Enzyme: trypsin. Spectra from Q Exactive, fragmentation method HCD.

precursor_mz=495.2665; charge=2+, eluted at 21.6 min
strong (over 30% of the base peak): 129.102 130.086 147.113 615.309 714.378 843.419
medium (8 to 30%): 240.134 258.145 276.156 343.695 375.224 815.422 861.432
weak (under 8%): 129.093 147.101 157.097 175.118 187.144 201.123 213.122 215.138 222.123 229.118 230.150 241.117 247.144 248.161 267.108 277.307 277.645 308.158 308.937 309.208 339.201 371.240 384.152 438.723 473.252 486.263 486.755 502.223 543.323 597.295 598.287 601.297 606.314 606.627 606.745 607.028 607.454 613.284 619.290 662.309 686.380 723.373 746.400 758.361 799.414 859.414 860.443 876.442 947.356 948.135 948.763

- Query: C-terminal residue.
  Lysine, symbol K.

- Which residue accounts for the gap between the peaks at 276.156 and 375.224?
  The peaks are 99.068 apart, matching valine (V) with residue mass 99.068.

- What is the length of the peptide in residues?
  Peptide length = 8 residues.

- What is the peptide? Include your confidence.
  ITREDVEK
Assignment confidence: 0.99

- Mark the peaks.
  147.11 -> y1, 276.16 -> y2, 375.22 -> y3, 619.29 -> y5, 876.44 -> y7, 438.72 -> y7++, 215.14 -> b2, 371.24 -> b3, 615.31 -> b5, 308.16 -> b5++, 714.38 -> b6, 843.42 -> b7, 129.10 -> y1-H2O, 130.09 -> y1-NH3, 258.15 -> y2-H2O, 758.36 -> y6-NH3, 859.41 -> y7-NH3, 597.30 -> b5-H2O, 598.29 -> b5-NH3, 187.14 -> a2, 686.38 -> a6, 815.42 -> a7, 486.26 -> precursor-H2O++, 486.76 -> precursor-NH3++, 201.12 -> internal VE-CO, 229.12 -> internal VE, 502.22 -> internal TRED

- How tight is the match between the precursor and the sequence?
  The error is -0.5 ppm relative to the theoretical m/z of 495.2667.

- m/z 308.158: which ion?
  At m/z 308.158: b5++, corresponding to the first 5 residues (ITRED), charge 2+.

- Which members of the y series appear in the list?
  y1, y2, y3, y5 and y7.

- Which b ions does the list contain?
  b2, b3, b5, b6 and b7.